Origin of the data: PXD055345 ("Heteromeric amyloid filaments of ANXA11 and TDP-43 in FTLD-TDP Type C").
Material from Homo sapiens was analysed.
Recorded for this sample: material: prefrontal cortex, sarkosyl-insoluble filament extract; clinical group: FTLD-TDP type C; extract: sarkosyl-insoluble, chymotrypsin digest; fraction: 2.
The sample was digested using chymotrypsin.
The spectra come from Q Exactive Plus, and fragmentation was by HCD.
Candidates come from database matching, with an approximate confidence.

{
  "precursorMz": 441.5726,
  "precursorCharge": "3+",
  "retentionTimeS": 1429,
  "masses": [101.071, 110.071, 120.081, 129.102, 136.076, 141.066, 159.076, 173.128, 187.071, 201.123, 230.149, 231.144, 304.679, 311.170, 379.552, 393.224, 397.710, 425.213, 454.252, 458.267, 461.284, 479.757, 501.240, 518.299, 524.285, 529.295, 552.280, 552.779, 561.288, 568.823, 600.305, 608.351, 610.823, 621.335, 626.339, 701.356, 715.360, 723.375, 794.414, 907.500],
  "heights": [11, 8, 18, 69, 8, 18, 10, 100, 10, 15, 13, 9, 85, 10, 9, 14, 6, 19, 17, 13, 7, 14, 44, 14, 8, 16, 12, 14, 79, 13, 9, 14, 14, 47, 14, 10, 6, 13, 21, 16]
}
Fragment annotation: y3 (393.224), y5 (608.351), y5 2+ (304.679), y6 (723.375), y7 (794.414), y7 2+ (397.710), y8 (907.500), y8 2+ (454.252), y9 2+ (518.299), y10 2+ (568.823), y10 3+ (379.552), y11 2+ (626.339), b2 (187.071), b5 (529.295), b7 (715.360), a2 (159.076), immonium F (120.081)
Leading candidate: ADTKIADSKRAF (very high)
Elemental formula: C57H95N17O19
Precursor mass error: -2.3 ppm
Intensity explained: 35%
Backbone bonds with an ion: 8 of 11
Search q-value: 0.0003
Organism: Homo sapiens
Stretches of unproven order: S8-K9, R10-F12